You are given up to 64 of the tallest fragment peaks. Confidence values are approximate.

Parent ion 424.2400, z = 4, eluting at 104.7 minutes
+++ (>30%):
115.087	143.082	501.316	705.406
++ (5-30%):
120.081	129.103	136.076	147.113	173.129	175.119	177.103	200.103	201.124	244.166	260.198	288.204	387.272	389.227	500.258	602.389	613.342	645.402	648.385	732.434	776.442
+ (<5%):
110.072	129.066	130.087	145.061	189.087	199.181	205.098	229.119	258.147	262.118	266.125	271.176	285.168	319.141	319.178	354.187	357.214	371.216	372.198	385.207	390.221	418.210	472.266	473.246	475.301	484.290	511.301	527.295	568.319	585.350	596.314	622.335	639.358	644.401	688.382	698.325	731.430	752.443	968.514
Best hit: RQSQLIDTLQHQVK
How sure: highly likely
Other contenders: none
PTMs: none | Chemical formula: C72H124N24O23 | Calculated monoisotopic mass: 1692.9271 Da | Mass error: +2.2 ppm | Intensity explained: 14% | Source protein: Uveal autoantigen with coiled-coil domains and ankyrin repeats (UACA, Q9BZF9) | Residues: 1351-1364
Peak assignments: 147.113 is y1; 511.301 is y4; 639.358 is y5; 752.443 is y6; 968.514 is y8; 285.168 is b2; 372.198 is b3; 500.258 is b4; 613.342 is b5; 129.103 is y1-H2O; 130.087 is y1-NH3; 357.214 is y3-NH3; 622.335 is y5-NH3; 354.187 is b3-H2O; 596.314 is b5-NH3; 472.266 is a4; 585.350 is a5; 110.072 is immonium H

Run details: Sample from Homo sapiens. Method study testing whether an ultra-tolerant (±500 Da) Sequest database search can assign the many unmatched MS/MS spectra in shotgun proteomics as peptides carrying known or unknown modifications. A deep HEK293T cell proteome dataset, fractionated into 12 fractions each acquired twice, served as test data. Experimental condition: strain: HEK293T; material: cells; method: Q Exactive, data-dependent MS/MS. The proteins were cleaved with trypsin. Fragmentation method: HCD.